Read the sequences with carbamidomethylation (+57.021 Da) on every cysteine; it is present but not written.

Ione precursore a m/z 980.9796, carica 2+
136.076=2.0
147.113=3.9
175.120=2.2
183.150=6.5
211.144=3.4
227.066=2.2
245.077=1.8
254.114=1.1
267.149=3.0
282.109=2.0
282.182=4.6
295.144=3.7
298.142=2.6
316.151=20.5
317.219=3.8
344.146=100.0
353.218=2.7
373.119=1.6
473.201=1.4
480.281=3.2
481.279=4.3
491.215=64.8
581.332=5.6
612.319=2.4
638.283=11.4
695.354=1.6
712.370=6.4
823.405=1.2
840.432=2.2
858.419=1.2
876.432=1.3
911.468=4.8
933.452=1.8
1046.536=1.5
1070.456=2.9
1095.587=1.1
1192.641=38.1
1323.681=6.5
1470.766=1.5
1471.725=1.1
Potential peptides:
- [Formyl]-TDVFFMPIAAQMTYGIK: probable
Theoretical neutral mass: 1959.9474 Da; Mass error: -1.4 ppm; Explained intensity: 93%; Backbone bonds with an ion: 13 of 16; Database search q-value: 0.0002; Protein match: Elongation factor 1-alpha (SMACR_03426, A0A8S8ZCE2); Protein's organism: Sordaria macrospora
Peak assignments: 147.113 (y1 +K); 317.219 (y3 +GI); 480.281 (y4 +Y); 581.332 (y5 +T); 712.370 (y6 +M); 840.432 (y7 +Q); 911.468 (y8 +A); 1095.587 (y10 +IA); 1192.641 (y11 +P); 1323.681 (y12 +M); 245.077 (b2 +[Formyl]-TD); 344.146 (b3 +V); 491.215 (b4 +F); 638.283 (b5 +F); 823.405 (y7-17); 227.066 (b2-18); 473.201 (b4-18); 316.151 (a3); 183.150 (internal-PI-28); 211.144 (internal-PI); 267.149 (internal-FF-28); 282.182 (internal-PIA); 295.144 (internal-FF); 353.218 (internal-PIAA); 481.279 (internal-PIAAQ); 612.319 (internal-PIAAQM); 136.076 (imm(Y))

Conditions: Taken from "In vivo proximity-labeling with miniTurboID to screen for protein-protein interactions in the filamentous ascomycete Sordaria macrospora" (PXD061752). The sample comes from Sordaria macrospora. Conditions of this sample: material: mycelium, biotin affinity-enriched proteins; medium: Biomalt maize medium. Proteins were proteolysed with trypsin. MS instrument: Q Exactive HF. These are deconvoluted peaks, so an ion of higher charge, the precursor included, can appear at its 1+ m/z.